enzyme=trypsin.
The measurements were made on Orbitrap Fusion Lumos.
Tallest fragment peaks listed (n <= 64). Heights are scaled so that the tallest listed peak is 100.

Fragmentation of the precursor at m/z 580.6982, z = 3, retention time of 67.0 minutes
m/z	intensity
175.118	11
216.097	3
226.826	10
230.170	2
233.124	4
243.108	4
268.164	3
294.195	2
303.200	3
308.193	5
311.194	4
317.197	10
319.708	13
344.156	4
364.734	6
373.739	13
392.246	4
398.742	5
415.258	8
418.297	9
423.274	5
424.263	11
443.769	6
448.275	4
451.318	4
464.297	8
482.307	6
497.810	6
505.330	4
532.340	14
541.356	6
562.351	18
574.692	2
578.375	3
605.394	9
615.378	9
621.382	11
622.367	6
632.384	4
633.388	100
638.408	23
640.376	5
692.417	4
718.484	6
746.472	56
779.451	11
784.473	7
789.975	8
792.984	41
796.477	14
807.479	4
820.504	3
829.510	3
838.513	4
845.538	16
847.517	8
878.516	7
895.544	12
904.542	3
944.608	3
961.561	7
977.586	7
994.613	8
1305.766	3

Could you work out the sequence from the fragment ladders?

Since the precursor at m/z 580.6982 has charge 3+, its neutral mass is 1739.073 Da.

y ions: C-terminus first, starting mass water plus a proton (19.018):
y1 175.118: +156.100 = R
y? 541.356: +366.238 = a stretch of undetermined residues
y? 638.408: +97.052 = P
y? 796.477: +158.069 = a gap (could be A + S, or G + T, in either order)
y? 895.544: +99.067 = V
y? 994.613: +99.069 = V
End of the y ladder to MH+: 745.47 = a stretch of undetermined residues

b series read N-terminus first; origin at a proton (1.007):
b1 418.297: +417.290 = L/I with the terminal +304.21
b2 532.340: +114.043 = N
b3 633.388: +101.048 = T
b4 746.472: +113.084 = L/I
b5 845.538: +99.066 = V
b6 944.608: +99.070 = V

What the steps support is (+304.21)-LNTLVV[158.069 Da]P[366.238 Da]R; they leave the rest open. L = Leu or Ile.

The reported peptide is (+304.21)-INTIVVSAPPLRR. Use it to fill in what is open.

The gap of 158.069 is SA, calculated 158.069.
The gap of 366.238 is PLR, calculated 366.238.
The whole peptide comes to 1739.074 Da, against 1739.073 measured.

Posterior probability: 99%
Peak annotations: 633.388 b3, 746.472 b4, 638.408 y5, 845.538 b5, 796.477 y7, 532.340 b2, 319.708 y5 2+, 895.544 y8, 175.118 y1, 779.451 y7-NH3, 621.382 y5-NH3, 605.394 a3, 418.297 b1, 615.378 b3-H2O, 464.297 int. PPLR, 994.613 y9, 878.516 y8-NH3, 977.586 y9-NH3, 541.356 y4, 497.810 y9 2+, 398.742 y7 2+, 692.417 y6-NH3, 448.275 y8 2+, 311.194 y5-NH3 2+, 1305.766 y12-NH3, 216.097 int. NT, 944.608 b6, 574.692 p-H2O 3+